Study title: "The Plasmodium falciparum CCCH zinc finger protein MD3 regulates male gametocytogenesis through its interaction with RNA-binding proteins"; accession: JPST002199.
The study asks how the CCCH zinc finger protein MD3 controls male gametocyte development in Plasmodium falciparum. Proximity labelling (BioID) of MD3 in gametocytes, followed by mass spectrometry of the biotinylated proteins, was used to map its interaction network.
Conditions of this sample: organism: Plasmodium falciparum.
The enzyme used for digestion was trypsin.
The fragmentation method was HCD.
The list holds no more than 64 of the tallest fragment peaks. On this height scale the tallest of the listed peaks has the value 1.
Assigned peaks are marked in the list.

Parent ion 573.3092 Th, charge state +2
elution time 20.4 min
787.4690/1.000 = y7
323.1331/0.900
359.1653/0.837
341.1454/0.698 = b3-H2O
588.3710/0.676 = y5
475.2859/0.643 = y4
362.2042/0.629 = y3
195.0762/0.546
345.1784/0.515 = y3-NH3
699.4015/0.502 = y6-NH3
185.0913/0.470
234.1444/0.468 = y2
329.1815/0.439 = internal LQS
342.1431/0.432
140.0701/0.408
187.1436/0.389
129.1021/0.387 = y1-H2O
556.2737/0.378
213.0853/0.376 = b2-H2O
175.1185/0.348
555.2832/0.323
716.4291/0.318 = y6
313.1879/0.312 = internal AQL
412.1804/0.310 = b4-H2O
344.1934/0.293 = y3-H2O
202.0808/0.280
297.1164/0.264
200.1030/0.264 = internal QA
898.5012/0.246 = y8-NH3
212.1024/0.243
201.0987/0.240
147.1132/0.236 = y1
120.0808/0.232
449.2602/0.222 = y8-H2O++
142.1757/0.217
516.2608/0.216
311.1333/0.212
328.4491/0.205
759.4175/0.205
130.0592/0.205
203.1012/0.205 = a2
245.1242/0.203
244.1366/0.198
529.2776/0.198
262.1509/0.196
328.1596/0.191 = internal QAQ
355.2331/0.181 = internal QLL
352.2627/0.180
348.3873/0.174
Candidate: ETQAQLLQSK
Est. probability: 99%
Monoisotopic mass: 1144.6088 Da | Error: -4.3 ppm | Matched intensity: 51% | Cleavages seen: 7 of 9 | Measured neutral mass: 1144.604 Da | Stretches of unproven order: E1-Q3